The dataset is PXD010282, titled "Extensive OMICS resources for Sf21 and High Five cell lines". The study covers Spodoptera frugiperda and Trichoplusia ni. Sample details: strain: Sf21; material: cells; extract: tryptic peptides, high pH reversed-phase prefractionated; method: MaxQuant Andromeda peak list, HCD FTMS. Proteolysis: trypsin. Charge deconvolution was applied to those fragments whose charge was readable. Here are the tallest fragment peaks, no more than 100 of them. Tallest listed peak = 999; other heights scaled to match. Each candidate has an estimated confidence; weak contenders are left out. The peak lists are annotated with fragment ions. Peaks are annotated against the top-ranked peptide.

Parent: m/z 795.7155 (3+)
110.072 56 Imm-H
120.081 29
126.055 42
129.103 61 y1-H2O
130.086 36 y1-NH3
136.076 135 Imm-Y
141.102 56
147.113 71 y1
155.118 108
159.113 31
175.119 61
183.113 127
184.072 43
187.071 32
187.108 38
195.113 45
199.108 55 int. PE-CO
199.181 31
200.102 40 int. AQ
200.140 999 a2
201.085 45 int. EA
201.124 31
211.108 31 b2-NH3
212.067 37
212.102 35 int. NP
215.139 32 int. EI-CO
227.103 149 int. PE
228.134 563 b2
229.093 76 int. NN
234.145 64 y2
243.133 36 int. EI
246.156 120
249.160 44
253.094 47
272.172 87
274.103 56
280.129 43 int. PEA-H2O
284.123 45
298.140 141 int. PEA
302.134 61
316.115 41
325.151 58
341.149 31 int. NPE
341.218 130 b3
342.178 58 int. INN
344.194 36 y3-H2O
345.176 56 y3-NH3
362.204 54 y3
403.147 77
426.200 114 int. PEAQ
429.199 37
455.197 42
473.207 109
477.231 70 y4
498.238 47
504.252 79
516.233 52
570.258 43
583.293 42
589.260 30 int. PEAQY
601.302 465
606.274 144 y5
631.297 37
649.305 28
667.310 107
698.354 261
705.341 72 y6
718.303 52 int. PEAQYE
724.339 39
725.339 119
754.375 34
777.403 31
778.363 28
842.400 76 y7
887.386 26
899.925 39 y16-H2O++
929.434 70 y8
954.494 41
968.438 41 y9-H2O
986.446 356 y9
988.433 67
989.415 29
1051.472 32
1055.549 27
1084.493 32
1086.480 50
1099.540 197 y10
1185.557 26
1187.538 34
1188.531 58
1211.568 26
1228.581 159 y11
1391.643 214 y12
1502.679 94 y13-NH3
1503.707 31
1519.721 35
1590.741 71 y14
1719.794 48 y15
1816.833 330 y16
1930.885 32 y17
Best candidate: NIINNPEAQYEIGSHVEDQSK
Probability: 99%
Formula: C101H157N29O38 | Intensity explained: 60% | Cleavages seen: 18 of 20 | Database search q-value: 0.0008 | Precursor neutral mass: 2384.125 Da | Stretches of unproven order: N1-I2, A8-Q9